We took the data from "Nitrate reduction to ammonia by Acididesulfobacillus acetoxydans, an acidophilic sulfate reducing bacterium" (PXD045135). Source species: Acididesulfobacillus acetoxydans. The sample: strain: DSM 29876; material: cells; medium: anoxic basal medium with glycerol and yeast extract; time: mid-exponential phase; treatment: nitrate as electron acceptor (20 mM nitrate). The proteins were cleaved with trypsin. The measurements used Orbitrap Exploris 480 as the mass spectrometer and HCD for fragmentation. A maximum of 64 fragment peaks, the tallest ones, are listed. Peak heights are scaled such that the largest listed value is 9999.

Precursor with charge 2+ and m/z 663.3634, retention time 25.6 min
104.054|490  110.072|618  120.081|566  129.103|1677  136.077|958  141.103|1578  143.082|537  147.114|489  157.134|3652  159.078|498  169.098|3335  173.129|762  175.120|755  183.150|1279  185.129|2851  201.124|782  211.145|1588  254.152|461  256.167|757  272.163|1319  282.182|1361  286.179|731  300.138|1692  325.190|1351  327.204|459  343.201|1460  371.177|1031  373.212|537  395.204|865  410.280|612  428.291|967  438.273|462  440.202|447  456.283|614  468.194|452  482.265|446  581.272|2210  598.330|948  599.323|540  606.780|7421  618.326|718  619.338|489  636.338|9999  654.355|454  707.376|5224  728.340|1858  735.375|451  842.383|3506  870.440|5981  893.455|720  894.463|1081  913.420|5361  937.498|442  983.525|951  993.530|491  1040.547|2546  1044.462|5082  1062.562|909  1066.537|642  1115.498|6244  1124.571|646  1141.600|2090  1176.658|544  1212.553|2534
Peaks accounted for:
y1	147.11
y4	482.27
y6	636.34
y7	707.38
y8	870.44
y9	983.53
y10	1040.55
y11	1141.60
b2	185.13
b3	286.18
b4	343.20
b5	456.28
y1-H2O	129.10
y6-H2O	618.33
y11-NH3	1124.57
b4-H2O	325.19
b5-H2O	438.27
a2	157.13
a5	428.29
precursor-H2O^2+	654.36
int LTG-H2O	254.15
int LTG	272.16
immonium F	120.08
immonium Y	136.08
Peptide: ALTGLYAPGSTFK [0.99]
Chemical formula: C62H96N14O18 | Error: +7.2 ppm | Cleavages seen: 8 of 12
Likely co-fragmented peptide: IPAMANFGEGYR, charge 2, m/z 663.32; its peaks: y1 175.12, b2 211.15, b3 282.18, y3 395.20, y5 581.27, y6 728.34, y7 842.38, y8 913.42, y9 1044.46, y10 1115.50, y11 1212.55